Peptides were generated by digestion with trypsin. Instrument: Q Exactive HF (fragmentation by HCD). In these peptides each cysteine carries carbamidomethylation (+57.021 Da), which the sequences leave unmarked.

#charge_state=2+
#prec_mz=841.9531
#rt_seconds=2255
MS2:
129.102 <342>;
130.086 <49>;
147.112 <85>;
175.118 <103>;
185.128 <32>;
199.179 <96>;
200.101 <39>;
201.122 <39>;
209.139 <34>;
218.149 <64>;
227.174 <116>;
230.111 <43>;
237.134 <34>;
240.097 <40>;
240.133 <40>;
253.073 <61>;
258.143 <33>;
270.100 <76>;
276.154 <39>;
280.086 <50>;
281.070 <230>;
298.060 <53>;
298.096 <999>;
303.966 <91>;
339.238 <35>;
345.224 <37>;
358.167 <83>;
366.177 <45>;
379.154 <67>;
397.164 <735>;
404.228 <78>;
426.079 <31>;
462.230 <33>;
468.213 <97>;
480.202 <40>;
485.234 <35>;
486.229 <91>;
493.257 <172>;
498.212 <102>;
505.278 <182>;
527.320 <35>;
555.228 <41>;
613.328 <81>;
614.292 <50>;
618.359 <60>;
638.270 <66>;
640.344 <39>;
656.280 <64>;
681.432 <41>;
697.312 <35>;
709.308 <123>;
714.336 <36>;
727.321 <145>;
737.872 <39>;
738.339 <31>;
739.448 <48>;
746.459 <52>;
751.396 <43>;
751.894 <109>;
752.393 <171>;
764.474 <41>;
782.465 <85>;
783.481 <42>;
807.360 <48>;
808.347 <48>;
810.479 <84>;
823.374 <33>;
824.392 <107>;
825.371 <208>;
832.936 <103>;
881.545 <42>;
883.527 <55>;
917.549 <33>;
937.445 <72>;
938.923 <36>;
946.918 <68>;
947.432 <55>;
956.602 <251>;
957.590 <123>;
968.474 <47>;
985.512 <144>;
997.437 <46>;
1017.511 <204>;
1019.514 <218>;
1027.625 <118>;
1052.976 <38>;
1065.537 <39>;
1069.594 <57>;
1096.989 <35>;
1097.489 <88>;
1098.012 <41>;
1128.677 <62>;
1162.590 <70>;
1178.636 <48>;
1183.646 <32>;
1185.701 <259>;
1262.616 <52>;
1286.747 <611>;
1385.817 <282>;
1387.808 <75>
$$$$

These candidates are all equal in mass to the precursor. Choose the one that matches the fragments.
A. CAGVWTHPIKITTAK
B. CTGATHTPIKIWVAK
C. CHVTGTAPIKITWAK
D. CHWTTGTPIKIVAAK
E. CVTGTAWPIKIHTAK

Answer: C
Ion types: b and y; matched: 2 for A, 2 for B, 22 for C, 4 for D and 2 for E.

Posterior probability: 0.99
Interpreted peaks:
298.10,b(2)
397.16,b(3)
1286.75,y(12)
129.10,y(1)-H2O
1385.82,y(13)
1185.70,y(11)
956.60,y(8)
505.28,y(4)
727.32,b(7)
709.31,b(7)-H2O
1027.63,y(9)
832.94,parent-H2O^2+
498.21,b(4)
147.11,y(1)
404.23,y(3)
270.10,a(2)
937.45,b(9)
379.15,b(3)-H2O
638.27,b(6)-H2O
656.28,b(6)
218.15,y(2)
1128.68,y(10)
618.36,y(5)
746.46,y(6)
280.09,b(2)-H2O
130.09,y(1)-NH3
1178.64,b(11)
739.45,internal PIKITW
230.11,internal GTA
555.23,b(5)
240.13,internal VTG-H2O
480.20,b(4)-H2O
1065.54,b(10)
640.34,b(12)^2+
201.12,y(2)-NH3
339.24,internal PIK
209.14,internal HV-CO
237.13,internal HV
258.14,internal VTG